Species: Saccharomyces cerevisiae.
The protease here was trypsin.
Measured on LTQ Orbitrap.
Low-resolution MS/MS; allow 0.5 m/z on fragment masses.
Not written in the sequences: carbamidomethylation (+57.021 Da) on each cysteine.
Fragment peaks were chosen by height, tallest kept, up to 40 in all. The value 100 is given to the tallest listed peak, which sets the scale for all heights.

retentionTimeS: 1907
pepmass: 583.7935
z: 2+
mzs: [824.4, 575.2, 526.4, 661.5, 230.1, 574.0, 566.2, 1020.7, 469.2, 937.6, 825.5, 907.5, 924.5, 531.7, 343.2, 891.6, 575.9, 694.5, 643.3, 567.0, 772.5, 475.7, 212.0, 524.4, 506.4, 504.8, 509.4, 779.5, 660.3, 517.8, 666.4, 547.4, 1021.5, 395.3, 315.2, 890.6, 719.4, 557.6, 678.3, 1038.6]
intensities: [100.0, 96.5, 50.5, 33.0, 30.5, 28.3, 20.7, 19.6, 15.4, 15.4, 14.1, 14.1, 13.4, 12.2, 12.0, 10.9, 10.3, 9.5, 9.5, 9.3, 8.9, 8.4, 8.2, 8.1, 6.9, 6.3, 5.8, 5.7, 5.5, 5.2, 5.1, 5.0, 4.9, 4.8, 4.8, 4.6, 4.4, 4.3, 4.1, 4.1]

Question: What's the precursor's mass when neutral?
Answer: First m/z − 1.00728, then × 2: 1165.572 Da.

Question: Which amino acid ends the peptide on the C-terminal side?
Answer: Lysine (K).

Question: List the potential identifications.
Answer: DNIYHELEK(+6), probability 0.99

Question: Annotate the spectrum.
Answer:
y3+ +LEK(+6): 395.3
y4+ +E: 524.4
y5+ +H: 661.5
y6+ +Y: 824.4
y7+ +I: 937.6
y7++: 469.2
y8++ +N: 526.4
b2+ +DN: 230.1
b3+ +I: 343.2
b5+ +YH: 643.3
b6+ +E: 772.5
b2-H2O+: 212.0
a3+: 315.2
precursor-H2O++: 575.2
y6+ 13C: 825.5

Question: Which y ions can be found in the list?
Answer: y3, y4, y5, y6, y7 and y8.

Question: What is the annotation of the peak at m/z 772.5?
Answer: At m/z 772.5 the ion is b6+, which denotes the first 6 residues (DNIYHE), charge 1+.